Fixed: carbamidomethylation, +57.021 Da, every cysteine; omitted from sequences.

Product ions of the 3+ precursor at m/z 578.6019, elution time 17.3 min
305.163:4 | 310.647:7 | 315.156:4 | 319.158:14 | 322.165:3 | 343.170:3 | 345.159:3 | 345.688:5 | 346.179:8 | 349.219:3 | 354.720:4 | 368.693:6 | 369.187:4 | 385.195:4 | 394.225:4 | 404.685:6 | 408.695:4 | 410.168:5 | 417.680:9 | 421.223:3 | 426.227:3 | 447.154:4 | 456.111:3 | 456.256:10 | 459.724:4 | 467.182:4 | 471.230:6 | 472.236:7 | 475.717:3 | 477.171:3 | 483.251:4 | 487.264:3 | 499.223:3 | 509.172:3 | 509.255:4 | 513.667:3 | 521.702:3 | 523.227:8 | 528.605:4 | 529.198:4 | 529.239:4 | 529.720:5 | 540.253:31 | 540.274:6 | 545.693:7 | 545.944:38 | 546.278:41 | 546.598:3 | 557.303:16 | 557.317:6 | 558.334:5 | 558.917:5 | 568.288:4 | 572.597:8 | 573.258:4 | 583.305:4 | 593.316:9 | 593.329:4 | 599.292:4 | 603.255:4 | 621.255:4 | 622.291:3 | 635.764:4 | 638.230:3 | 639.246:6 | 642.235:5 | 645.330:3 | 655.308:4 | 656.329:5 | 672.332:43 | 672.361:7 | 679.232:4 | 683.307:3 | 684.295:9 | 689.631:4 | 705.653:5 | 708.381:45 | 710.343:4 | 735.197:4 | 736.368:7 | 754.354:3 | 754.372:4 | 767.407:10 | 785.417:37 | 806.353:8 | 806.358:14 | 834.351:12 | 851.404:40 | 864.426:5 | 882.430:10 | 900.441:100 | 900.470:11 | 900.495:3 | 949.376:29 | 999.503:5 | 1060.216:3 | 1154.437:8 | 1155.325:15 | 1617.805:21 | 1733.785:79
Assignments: 319.158 b(6)-H3PO4++, 343.170 b(3), 368.693 b(7)-H3PO4++, 417.680 b(7)++, 456.256 y(4), 471.230 b(4), 540.253 b(5)-H3PO4, 540.274 y(5)-NH3, 545.944 prec-H3PO4+++, 546.278 prec-H3PO4+++ isotope, 557.303 y(5), 572.597 prec-H2O+++, 638.230 b(5), 655.308 y(6)-NH3, 672.332 y(6), 736.368 b(7)-H3PO4, 767.407 y(7)-H2O, 785.417 y(7), 806.353 a(7), 834.351 b(7), 851.404 b(8)-H3PO4, 882.430 y(8)-H2O, 900.441 y(8), 949.376 b(8), 999.503 y(9), 1733.785 prec
Likeliest peptide: GERQS[Phospho]PVDIDTHTAK [99%]
PTMs: phosphorylation on S5 | Elemental formula: C68H113N22O29P | Precursor mass error: +3.3 ppm | Matched intensity: 58% | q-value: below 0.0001 | Organism: Homo sapiens

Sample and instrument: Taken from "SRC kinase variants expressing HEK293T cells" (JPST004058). Organism: Homo sapiens. Peptides were produced with trypsin as the protease.